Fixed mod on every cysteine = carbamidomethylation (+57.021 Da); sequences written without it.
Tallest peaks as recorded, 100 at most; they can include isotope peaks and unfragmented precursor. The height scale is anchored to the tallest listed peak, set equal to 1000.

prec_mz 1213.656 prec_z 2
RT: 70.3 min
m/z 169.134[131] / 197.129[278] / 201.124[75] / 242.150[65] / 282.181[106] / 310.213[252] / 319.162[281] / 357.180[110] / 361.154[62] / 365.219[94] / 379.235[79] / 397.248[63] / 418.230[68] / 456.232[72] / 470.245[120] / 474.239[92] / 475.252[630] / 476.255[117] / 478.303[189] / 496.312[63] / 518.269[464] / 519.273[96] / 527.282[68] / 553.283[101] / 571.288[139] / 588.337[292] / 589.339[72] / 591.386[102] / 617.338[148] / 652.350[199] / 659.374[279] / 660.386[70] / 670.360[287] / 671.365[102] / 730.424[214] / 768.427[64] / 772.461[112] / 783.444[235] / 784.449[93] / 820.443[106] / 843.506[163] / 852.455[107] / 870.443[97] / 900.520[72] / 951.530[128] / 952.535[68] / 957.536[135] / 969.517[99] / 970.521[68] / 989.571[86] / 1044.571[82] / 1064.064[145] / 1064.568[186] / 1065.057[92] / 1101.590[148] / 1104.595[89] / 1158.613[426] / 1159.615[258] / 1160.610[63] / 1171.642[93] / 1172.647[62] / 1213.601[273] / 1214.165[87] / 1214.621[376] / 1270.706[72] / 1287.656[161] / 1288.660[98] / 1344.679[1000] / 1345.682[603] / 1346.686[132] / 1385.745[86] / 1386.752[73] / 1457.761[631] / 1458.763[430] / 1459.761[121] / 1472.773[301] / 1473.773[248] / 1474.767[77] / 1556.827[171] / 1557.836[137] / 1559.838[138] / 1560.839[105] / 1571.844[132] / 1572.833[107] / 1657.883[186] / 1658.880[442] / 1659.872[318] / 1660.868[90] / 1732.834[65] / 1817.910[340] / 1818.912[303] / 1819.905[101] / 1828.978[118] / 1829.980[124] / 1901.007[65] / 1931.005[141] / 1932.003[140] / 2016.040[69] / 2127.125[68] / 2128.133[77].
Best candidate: LSVPVICTVIGEGGSGGALAIGVGDK (0.99)
Modifications: only the fixed ones | Chemical formula: C105H180N28O35S | Explained intensity: 66% | Backbone bonds with an ion: 22 of 25 | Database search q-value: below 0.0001 | Source protein: Acetyl-coenzyme A carboxylase carboxyl transferase subunit alpha (accA, Q7N8N1) | Protein's organism: Photorhabdus laumondii | Observed mass: 2425.297 Da | Residues the ladder does not order: L1-S2, G24-K26
Ions assigned: VP-CO internal at 169.134, VP internal at 197.129, b2 at 201.124, GAL internal at 242.150, b3-H2O at 282.181, PVI internal at 310.213, y3 at 319.162, IGEG internal at 357.180, CTV internal at 361.154, b4-H2O at 379.235, b4 at 397.248, y4 at 418.230, PVIC internal at 470.245, VICT internal at 474.239, y5 at 475.252, y5 isotope at 476.255, b5-H2O at 478.303, b5 at 496.312, PVICT internal at 571.288, y6 at 588.337, y6 isotope at 589.339, b6-H2O at 591.386, y7 at 659.374, y7 isotope at 660.386, PVICTV internal at 670.360, PVICTV internal isotope at 671.365, y8 at 772.461, y19-H2O 2+ at 820.443, y9 at 843.506, b8-H2O at 852.455, y10 at 900.520, b9-H2O at 951.530, b9-H2O isotope at 952.535, y11 at 957.536, y12 at 1044.571, y23 2+ at 1064.064, y23 2+ isotope at 1064.568, y23 2+ 2nd isotope at 1065.057, y13 at 1101.590, y24-H2O 2+ at 1104.595, y14 at 1158.613, y14 isotope at 1159.615, y14 2nd isotope at 1160.610, y15 at 1287.656, y15 isotope at 1288.660, y16 at 1344.679, y16 isotope at 1345.682, y16 2nd isotope at 1346.686, y17 at 1457.761, y17 isotope at 1458.763, y17 2nd isotope at 1459.761, y18 at 1556.827, y18 isotope at 1557.836, y19 at 1657.883, y20 at 1817.910, y20 isotope at 1818.912, y20 2nd isotope at 1819.905, y21 at 1931.005, y21 isotope at 1932.003, y23 at 2127.125, y23 isotope at 2128.133

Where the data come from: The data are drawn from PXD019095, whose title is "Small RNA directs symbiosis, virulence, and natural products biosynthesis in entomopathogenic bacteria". The biological source of the sample is Photorhabdus laumondii. Proteins were digested with trypsin. What were the spectra measured on? Q Exactive.